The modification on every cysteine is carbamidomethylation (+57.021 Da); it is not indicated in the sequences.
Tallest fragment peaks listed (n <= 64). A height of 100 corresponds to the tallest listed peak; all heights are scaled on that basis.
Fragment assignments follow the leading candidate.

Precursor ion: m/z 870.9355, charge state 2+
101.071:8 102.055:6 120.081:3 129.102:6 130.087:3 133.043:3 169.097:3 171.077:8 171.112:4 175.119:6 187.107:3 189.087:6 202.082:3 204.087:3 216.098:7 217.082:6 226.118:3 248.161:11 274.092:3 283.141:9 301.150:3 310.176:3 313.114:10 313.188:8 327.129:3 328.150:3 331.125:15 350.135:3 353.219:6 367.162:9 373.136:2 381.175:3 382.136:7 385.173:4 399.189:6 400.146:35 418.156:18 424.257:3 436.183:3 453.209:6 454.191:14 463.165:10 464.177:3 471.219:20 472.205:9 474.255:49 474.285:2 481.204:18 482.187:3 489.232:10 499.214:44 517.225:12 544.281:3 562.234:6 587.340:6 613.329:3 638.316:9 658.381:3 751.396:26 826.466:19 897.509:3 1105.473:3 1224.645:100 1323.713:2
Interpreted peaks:
248.161,y2
474.255,y4
587.340,y5
658.381,y6
826.466,y8
897.509,y9
1224.645,y12
1323.713,y13
217.082,b2
331.125,b3
418.156,b4
517.225,b5
129.102,y1-H2O
130.087,y1-NH3
313.114,b3-H2O
400.146,b4-H2O
499.214,b5-H2O
189.087,a2
489.232,a5
169.097,int(AP)
187.107,int(SV)
202.082,int(NS)
216.098,int(TN)
283.141,int(NSV-H2O)
301.150,int(NSV)
328.150,int(PET)
353.219,int(PAAI)
399.189,int(PETA)
102.055,imm E
Sequence: N[Deamidated]TNSVPETAPAAIPETK
Est. probability: 0.55
Lower-ranked matches: NTN[Deamidated]SVPETAPAAIPETK [0.40]
Observed mass: 1739.856 Da

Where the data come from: The specimen is from Homo sapiens. Conditions of this sample: method: strong cation exchange fractionation; extract: strong cation exchange peptide fraction; fraction: SCX fraction 2. Digestion protease: trypsin. Fragment ions were generated by HCD.